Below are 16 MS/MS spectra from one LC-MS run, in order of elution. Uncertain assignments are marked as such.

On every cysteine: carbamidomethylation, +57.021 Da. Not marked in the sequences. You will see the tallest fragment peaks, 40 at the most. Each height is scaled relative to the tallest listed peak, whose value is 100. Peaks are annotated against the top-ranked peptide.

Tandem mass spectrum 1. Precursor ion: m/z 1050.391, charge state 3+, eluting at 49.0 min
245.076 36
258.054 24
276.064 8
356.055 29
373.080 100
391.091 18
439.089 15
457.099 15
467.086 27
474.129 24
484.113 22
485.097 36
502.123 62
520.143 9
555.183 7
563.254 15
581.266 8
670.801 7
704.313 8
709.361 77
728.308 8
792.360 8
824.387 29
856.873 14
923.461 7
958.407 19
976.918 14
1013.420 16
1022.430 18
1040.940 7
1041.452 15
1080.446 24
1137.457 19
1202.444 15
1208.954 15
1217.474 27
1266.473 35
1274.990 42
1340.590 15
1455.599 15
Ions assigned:
* 245.076 = internal-DE
* 258.054 = b2
* 276.064 = internal-DC
* 356.055 = b3-NH3
* 373.080 = b3
* 391.091 = internal-DCD
* 474.129 = a4
* 484.113 = b4-H2O
* 485.097 = b4-NH3
* 502.123 = b4
* 563.254 = internal-DYRQ
* 670.801 = y10(2+)
* 709.361 = y5
* 728.308 = y11(2+)
* 792.360 = y12(2+)
* 824.387 = y6
* 856.873 = y13(2+)
* 923.461 = y7
* 1013.420 = y16-H2O(2+)
* 1022.430 = y16(2+)
* 1137.457 = y18(2+)
* 1208.954 = y19-NH3(2+)
* 1217.474 = y19(2+)
* 1266.473 = y20-NH3(2+)
* 1274.990 = y20(2+)
* 1340.590 = y10
Top hit: CN(-17.03)DEVDCDDESDEKDCEQVDYRQDK (0.75)

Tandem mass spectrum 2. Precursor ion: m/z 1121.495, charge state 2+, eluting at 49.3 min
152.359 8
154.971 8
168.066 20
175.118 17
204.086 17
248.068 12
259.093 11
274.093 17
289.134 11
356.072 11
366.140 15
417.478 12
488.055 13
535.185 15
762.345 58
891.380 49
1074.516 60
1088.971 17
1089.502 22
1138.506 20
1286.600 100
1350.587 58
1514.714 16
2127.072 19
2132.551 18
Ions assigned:
* 175.118 = y1
* 535.185 = b5
* 762.345 = b7
* 891.380 = b8
* 1074.516 = y10-CH4SO
* 1138.506 = y10
* 1350.587 = y12
Top hit: SAESCKVEPDAGPCFGM(+15.99)VQR picked at isotope +1 (0.85)

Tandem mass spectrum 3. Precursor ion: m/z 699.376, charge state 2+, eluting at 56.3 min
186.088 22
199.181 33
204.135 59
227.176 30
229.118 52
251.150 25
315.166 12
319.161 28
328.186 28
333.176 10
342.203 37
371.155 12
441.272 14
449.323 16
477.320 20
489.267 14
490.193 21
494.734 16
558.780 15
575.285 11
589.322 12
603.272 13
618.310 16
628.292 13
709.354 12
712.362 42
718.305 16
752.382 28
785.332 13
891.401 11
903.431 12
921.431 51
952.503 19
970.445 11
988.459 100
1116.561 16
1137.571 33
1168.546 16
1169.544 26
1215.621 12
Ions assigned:
* 199.181 = a2
* 204.135 = y2
* 227.176 = b2
* 319.161 = y3
* 449.323 = a4
* 477.320 = b4
* 490.193 = internal-PDYN
* 709.354 = y6
* 718.305 = internal-PDYNIN(+0.98)
* 921.431 = y8
Top hit: IILHPDYNIN(+0.98)GK (0.70)

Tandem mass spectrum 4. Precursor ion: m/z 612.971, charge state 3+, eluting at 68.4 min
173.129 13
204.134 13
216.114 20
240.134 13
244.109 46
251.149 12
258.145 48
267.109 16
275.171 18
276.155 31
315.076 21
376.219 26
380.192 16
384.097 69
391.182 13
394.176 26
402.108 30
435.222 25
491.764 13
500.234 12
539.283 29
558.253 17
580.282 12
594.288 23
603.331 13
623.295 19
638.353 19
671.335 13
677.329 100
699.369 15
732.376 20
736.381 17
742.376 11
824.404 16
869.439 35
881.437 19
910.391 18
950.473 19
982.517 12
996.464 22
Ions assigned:
* 204.134 = y2
* 244.109 = b4(2+)
* 258.145 = y3-NH3
* 275.171 = y3
* 376.219 = y4
* 435.222 = internal-VYTA
* 539.283 = y5
* 558.253 = b5
* 638.353 = y6
* 671.335 = b6
* 742.376 = b7
* 881.437 = y9
* 996.464 = y10
Top hit: (+43.01)-KEADAIAVDGGEVYTAGK (0.70); alternatively K(+43.01)EADAIAVDGGEVYTAGK (0.10)
The doubt is over which residue is modified.

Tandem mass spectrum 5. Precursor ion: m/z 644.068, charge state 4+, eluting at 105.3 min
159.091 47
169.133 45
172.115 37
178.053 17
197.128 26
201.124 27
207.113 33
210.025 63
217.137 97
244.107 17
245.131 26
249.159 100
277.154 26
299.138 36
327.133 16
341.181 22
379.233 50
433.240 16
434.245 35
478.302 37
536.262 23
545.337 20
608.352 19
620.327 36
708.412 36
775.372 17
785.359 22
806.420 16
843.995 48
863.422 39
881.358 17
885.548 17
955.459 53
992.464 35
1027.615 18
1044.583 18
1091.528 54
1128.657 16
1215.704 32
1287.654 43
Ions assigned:
* 159.091 = immonium W
* 249.159 = a2
* 277.154 = b2
* 434.245 = y4
* 620.327 = y5
* 863.422 = y7
* 992.464 = y8
* 1091.528 = y9
* 1287.654 = y11
Top hit: LYYACDKGWKPVVEGWWGMVK picked at isotope +1 (0.90)

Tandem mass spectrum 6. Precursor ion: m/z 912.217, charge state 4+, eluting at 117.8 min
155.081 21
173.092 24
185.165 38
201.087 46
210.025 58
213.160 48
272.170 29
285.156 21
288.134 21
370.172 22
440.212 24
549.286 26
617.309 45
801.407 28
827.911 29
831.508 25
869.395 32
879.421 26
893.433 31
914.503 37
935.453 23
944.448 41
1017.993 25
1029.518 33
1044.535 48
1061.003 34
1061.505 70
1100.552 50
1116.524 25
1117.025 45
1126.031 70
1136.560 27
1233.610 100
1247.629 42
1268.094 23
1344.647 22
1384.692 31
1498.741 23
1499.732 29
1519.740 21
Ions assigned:
* 185.165 = a2
* 213.160 = b2
* 285.156 = internal-NAV
* 370.172 = internal-PSNA
* 440.212 = y8(2+)
* 549.286 = y5
* 617.309 = y12(2+)
* 879.421 = y8
* 1044.535 = b10
* 1100.552 = y21-H2O(2+)
* 1136.560 = y11
* 1233.610 = y12
* 1344.647 = y13-NH3
* 1519.740 = y15
Top hit: VLVEFSPSNAVPGEENTLQLSAQPGSLCGLSTVDK picked at isotope +2 (0.55)

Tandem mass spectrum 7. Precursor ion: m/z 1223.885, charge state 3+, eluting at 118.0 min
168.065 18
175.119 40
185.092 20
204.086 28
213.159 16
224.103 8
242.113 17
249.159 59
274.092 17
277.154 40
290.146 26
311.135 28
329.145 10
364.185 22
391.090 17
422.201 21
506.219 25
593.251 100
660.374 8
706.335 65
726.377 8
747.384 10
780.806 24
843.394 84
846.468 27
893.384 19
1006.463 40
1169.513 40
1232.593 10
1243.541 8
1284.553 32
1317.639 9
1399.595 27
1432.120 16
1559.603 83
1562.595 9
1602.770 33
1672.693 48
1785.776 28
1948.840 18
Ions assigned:
* 175.119 = y1
* 185.092 = internal-SP
* 224.103 = internal-PSG-H2O
* 242.113 = internal-PSG
* 249.159 = a2
* 277.154 = b2
* 290.146 = y2
* 329.145 = internal-SPSG
* 364.185 = b3
* 391.090 = internal-CDD
* 422.201 = y7(2+)
* 506.219 = y4
* 593.251 = y5
* 706.335 = y6
* 843.394 = y7
* 893.384 = y14(2+)
* 1006.463 = y8
* 1169.513 = y9
* 1284.553 = y10
* 1432.120 = y24(2+)
* 1559.603 = y12
* 1672.693 = y13
* 1785.776 = y14
* 1948.840 = y15
Top hit: LYSPSGSIGNLEEGDSLYLICDDYYHISSEDR picked at isotope +2 (0.99)

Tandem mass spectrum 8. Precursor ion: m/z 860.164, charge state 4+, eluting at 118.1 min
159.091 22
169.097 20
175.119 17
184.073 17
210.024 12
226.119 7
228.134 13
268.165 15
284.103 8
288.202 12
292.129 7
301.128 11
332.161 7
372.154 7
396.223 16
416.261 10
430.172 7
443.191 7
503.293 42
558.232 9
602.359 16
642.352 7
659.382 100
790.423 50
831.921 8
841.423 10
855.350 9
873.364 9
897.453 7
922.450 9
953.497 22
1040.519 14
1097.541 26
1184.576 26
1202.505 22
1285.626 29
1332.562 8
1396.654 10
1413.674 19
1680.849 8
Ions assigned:
* 159.091 = immonium W
* 175.119 = y1
* 228.134 = internal-VQ
* 284.103 = b2-NH3
* 288.202 = y2
* 292.129 = internal-QY
* 301.128 = b2
* 372.154 = internal-NEQ
* 416.261 = y3
* 430.172 = b3
* 503.293 = y4
* 558.232 = b4
* 602.359 = y5
* 642.352 = y6-NH3
* 659.382 = y6
* 790.423 = y7
* 953.497 = y8
* 1040.519 = y9
* 1097.541 = y10
* 1184.576 = y11
* 1202.505 = b11
* 1285.626 = y12
* 1332.562 = b12-NH3
* 1396.654 = y13-NH3
* 1413.674 = y13
Top hit: WNEQGGNSLTDFVQYP(+15.99)AVQTSGSYMGVSQLR picked at isotope +2 (0.90)

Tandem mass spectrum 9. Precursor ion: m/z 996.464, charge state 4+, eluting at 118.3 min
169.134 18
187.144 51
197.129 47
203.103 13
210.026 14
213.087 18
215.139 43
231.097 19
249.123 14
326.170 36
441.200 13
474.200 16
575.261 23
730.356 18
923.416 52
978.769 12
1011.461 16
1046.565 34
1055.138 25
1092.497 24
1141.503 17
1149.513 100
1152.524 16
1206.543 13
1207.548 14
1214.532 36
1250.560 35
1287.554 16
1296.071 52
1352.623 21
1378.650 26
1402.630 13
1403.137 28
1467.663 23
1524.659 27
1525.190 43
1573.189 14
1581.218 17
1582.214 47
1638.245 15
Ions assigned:
* 187.144 = a2
* 197.129 = b2-H2O
* 203.103 = internal-TE-CO
* 213.087 = internal-PD
* 215.139 = b2
* 231.097 = internal-TE
* 249.123 = internal-FT
* 326.170 = b3-H2O
* 575.261 = y9(2+)
* 923.416 = y7
* 1092.497 = y17(2+)
* 1149.513 = y9
* 1250.560 = y10
* 1378.650 = y11
* 1402.630 = y22(2+)
* 1403.137 = y22(2+) iso1
* 1524.659 = y24(2+)
* 1581.218 = y25(2+)
Top hit: ITEFNTLLDETLYENYCRNPDKTPEGPWCFTR picked at isotope +3 (0.50); alternatively ITEFNTLLDETLYEN(+0.98)YCRNPDKTPEGPWCFTR picked at isotope +2 (0.30); alternatively ITEFNTLLDETLYENYCRN(+0.98)PDKTPEGPWCFTR picked at isotope +2 (0.10)
A deamidated peptide is hard to tell from a heavier isotope of the unmodified one.

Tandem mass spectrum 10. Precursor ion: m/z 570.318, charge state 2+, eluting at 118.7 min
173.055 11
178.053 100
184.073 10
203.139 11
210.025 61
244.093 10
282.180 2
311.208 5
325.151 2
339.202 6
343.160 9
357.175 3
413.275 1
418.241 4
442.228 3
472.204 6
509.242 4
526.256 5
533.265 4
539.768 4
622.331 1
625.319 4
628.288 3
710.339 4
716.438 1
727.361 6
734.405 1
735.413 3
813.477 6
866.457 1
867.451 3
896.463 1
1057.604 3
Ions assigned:
* 203.139 = y2
* 413.275 = y4
* 442.228 = b4
* 710.339 = b7-NH3
* 727.361 = b7
Top hit: VDINEVGPLAL (0.70)

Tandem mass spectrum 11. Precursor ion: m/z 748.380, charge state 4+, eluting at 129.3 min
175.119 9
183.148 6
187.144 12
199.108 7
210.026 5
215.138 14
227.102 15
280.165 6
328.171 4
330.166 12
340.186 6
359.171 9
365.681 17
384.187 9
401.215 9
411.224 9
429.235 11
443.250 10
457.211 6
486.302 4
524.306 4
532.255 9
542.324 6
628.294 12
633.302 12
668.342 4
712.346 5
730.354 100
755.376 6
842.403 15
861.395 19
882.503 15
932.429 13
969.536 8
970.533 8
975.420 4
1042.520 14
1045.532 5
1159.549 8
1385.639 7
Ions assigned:
* 175.119 = y1
* 187.144 = a2
* 199.108 = internal-PT
* 215.138 = b2
* 227.102 = internal-PE
* 328.171 = internal-VPM
* 330.166 = internal-TLD
* 340.186 = internal-PEL
* 365.681 = y6(2+)
* 384.187 = y3-NH3
* 401.215 = y3
* 411.224 = internal-PELA
* 429.235 = internal-TLDV
* 443.250 = b4
* 457.211 = internal-PMVE
* 524.306 = b5-H2O
* 532.255 = y4
* 633.302 = y5
* 712.346 = y6-H2O
* 730.354 = y6
* 861.395 = y7
* 932.429 = y8
Top hit: ITLDVPMVETLKDNM(+15.99)PELAMPTMPER picked at isotope +3 (0.50); alternatively ITLDVPM(+15.99)VETLKDNMPELAMPTMPER picked at isotope +3 (0.35)
The doubt is over which residue is modified.

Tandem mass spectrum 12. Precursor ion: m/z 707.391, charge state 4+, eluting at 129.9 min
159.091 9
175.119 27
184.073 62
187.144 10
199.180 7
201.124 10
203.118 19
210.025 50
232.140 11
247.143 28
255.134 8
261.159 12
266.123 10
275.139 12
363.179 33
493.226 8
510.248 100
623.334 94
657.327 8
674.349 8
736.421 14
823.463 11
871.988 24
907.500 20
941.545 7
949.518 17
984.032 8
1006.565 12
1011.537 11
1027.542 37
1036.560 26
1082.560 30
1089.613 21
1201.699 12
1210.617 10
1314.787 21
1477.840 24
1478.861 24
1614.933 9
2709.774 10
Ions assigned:
* 175.119 = y1
* 187.144 = a2
* 201.124 = internal-TV
* 232.140 = y2
* 261.159 = internal-FL
* 266.123 = internal-HQ
* 363.179 = y3
* 493.226 = y4-NH3
* 510.248 = y4
* 623.334 = y5
* 674.349 = y12(2+)
* 736.421 = y6
* 823.463 = y7
* 871.988 = b14(2+)
* 907.500 = b15(2+)
* 941.545 = b8
* 949.518 = b16-NH3(2+)
* 1011.537 = y9
* 1036.560 = b18-NH3(2+)
* 1082.560 = y10
* 1201.699 = b10
* 1210.617 = y11
* 1314.787 = b11
* 1477.840 = b12
* 1614.933 = b13
Top hit: LTVNRPFLFLIYHQATSSILFMGR picked at isotope +2 (0.99)

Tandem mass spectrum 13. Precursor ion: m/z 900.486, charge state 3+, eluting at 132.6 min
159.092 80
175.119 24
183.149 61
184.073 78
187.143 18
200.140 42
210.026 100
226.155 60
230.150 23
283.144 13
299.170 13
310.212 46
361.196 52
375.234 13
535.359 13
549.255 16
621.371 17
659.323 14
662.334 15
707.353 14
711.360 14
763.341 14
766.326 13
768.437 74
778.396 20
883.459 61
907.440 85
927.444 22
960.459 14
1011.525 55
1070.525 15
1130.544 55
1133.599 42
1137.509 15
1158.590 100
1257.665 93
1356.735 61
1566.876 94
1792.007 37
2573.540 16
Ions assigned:
* 175.119 = y1
* 226.155 = internal-PK
* 230.150 = b2
* 310.212 = internal-PLV
* 375.234 = y3
* 535.359 = internal-PKPLV
* 621.371 = y5
* 707.353 = b6
* 768.437 = y6
* 778.396 = b7
* 883.459 = y7
* 907.440 = b8
* 1011.525 = y8
* 1158.590 = y9
* 1257.665 = y10
* 1356.735 = y11
* 1566.876 = y13
* 1792.007 = y15
Top hit: TKGFCIAEPKPLVVFQDFFVSLR picked at isotope +1 (0.99)

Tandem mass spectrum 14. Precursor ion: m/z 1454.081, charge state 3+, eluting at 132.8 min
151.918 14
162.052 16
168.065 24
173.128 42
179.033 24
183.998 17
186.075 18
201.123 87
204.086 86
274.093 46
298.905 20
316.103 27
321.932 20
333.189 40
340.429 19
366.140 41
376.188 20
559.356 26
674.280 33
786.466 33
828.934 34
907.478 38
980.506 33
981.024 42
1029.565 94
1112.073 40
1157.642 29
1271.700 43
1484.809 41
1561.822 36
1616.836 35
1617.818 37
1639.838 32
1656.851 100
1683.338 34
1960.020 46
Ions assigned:
* 173.128 = a2
* 201.123 = b2
* 333.189 = y3
* 559.356 = y5
* 828.934 = y15(2+)
* 980.506 = y18(2+)
* 1029.565 = y9
* 1157.642 = y10
* 1271.700 = y11
* 1484.809 = y13
* 1616.836 = y29-NH3(2+)
* 1639.838 = y15-NH3
* 1656.851 = y15
* 1960.020 = y18
Top hit: SLLGYSTSALDQTDDKLLDVYVFGVGDNVNKNELNLIASR picked at isotope +3 (0.45); alternatively SLLGYSTSALDQ(+0.98)TDDKLLDVYVFGVGDNVNKNELNLIASR picked at isotope +2 (0.15)
A deamidated peptide is hard to tell from a heavier isotope of the unmodified one.

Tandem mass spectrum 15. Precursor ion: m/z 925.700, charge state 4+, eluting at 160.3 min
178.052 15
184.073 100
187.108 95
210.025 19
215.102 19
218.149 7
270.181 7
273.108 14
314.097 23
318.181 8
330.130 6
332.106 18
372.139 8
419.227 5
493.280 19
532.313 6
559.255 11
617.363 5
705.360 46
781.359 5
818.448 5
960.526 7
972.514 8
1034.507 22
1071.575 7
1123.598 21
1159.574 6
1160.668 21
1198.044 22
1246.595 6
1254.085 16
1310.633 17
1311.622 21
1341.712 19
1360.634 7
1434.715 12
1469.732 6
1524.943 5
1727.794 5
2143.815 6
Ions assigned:
* 187.108 = a2
* 215.102 = b2
* 314.097 = internal-DDT-H2O
* 318.181 = internal-AFV
* 330.130 = b3
* 332.106 = internal-DDT
* 419.227 = internal-TAFV
* 493.280 = y4
* 559.255 = internal-PDSMK
* 705.360 = y6
* 818.448 = y7
* 1034.507 = y9
* 1254.085 = y22(2+)
* 1310.633 = y23(2+)
Top hit: DVDDTLTAFVLIAMQEAHTFCNGISELPDSMKK picked at isotope +3 (0.75); alternatively DVDDTLTAFVLIAMQEAHTFCN(+0.98)GISELPDSMKK picked at isotope +2 (0.15)
A deamidated peptide is hard to tell from a heavier isotope of the unmodified one.

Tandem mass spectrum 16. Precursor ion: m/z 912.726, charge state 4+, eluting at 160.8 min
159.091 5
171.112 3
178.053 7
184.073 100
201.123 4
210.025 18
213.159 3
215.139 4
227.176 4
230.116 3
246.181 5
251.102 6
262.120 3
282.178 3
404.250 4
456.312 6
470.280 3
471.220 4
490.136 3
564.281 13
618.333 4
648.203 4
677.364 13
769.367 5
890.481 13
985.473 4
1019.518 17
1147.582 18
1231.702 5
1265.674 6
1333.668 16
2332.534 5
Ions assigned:
* 159.091 = immonium W
* 246.181 = y2
* 404.250 = y4
* 471.220 = internal-VQEN
* 564.281 = y5
* 677.364 = y6
* 890.481 = y8
* 1019.518 = y9
* 1147.582 = y10
* 1333.668 = y12
Top hit: QSSTWLTAYVVKVFAMSSTLISVQENVLCSAVK picked at isotope +1 (0.75); alternatively Q(+0.98)SSTWLTAYVVKVFAMSSTLISVQENVLCSAVK (0.15)
A deamidated peptide is hard to tell from a heavier isotope of the unmodified one.

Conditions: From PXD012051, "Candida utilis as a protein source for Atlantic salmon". Sample from Salmo salar. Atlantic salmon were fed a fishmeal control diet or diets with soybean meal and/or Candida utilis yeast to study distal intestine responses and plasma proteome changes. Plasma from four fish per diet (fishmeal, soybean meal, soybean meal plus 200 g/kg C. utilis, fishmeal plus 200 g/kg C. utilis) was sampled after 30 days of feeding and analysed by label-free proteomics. Plasma diluted to 40 µg protein, in-solution trypsin digestion, ZipTip C18 cleanup; nanoLC on 50 cm Acclaim PepMap C18 coupled to Q Exactive, DDA top-10 HCD, label-free MS1 quantification with MaxQuant. Recorded for this sample: material: blood plasma. Digestion: trypsin. Instrument of acquisition: Q Exactive.